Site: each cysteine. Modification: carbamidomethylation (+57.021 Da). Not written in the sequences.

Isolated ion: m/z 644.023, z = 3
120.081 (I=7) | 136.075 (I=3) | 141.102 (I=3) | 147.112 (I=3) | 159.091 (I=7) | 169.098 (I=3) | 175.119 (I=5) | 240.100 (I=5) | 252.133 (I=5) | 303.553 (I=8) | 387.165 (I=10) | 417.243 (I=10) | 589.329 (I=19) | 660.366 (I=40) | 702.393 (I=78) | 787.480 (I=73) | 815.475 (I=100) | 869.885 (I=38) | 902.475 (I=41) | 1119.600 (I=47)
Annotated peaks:
y1 +K	147.11
y4 +QAA	417.24
y6 +AT	589.33
y7 +A	660.37
b6	702.39
b7 +L	815.48
a7	787.48
int PA-CO	141.10
int PA	169.10
Imm-F	120.08
Imm-W	159.09
Candidate sequences:
- DRLIFGLPATWAATQAAK	0.90
Chemical formula: C89H140N24O24 | Monoisotopic mass: 1929.0472 Da | Share of listed intensity explained: 68% | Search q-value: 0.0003 | Species: Chlamydomonas reinhardtii

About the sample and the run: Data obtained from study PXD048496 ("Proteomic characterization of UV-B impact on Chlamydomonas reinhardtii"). The sample was obtained from Chlamydomonas reinhardtii. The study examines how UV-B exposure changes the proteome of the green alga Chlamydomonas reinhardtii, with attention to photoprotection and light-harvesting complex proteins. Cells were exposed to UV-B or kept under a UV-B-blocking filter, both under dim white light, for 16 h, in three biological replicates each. The sample: material: cells, membrane-enriched pellet; treatment: UV-B; time: 16 h; medium: High Salt Medium. Digested with trypsin. The instrument in this experiment was Q Exactive HF.